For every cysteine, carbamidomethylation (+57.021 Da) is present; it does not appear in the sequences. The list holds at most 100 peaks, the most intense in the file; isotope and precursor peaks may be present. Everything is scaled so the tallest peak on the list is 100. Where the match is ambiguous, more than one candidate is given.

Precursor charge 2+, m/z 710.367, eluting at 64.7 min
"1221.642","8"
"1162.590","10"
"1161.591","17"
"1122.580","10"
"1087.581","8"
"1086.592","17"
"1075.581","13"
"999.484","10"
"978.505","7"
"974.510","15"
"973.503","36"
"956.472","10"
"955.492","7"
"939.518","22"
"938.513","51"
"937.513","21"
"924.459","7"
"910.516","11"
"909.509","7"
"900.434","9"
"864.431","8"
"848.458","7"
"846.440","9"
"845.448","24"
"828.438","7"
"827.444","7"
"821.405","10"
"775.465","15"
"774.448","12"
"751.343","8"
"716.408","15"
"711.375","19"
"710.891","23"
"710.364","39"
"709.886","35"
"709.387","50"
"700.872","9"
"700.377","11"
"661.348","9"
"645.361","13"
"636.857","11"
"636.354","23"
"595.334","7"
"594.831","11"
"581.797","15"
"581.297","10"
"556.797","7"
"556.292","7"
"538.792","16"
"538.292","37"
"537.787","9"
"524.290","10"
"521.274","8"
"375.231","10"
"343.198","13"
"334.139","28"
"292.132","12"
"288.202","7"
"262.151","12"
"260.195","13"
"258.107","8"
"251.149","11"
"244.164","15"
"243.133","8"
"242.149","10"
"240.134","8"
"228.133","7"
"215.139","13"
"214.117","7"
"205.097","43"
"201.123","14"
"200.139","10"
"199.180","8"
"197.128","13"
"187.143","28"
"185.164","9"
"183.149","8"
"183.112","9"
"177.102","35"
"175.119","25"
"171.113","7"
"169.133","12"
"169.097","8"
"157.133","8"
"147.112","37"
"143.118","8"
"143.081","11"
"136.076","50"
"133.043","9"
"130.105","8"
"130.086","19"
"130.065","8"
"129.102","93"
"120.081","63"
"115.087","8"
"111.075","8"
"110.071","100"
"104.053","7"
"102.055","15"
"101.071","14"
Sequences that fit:
* GFEIQENNLLSR | very strong
Modified residues: none
Formula: C61H98N18O21
Monoisotopic mass: 1418.7154 Da
Matched intensity: 25%
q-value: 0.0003
Protein: Peptidase M13 N-terminal domain-containing protein (A0A7M7HE42)
Location: 696-707
Stretches of unproven order: G1-F2, N7-L9
Labelled peaks:
imm Q: 101.071
imm E: 102.055
imm F: 120.081
y1: 175.119
a2: 177.102
b2: 205.097
y2: 262.151
b3: 334.139
y3: 375.231
parent^2: 710.364
y6: 716.408
y7-H2O: 827.444
y7: 845.448
y8-H2O: 955.492
y8-NH3: 956.472
y8: 973.503
y8 iso1: 974.510
y9: 1086.592

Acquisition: organism=Nasonia vitripennis. Enzyme used for proteolysis: trypsin. Instrument | Q Exactive HF.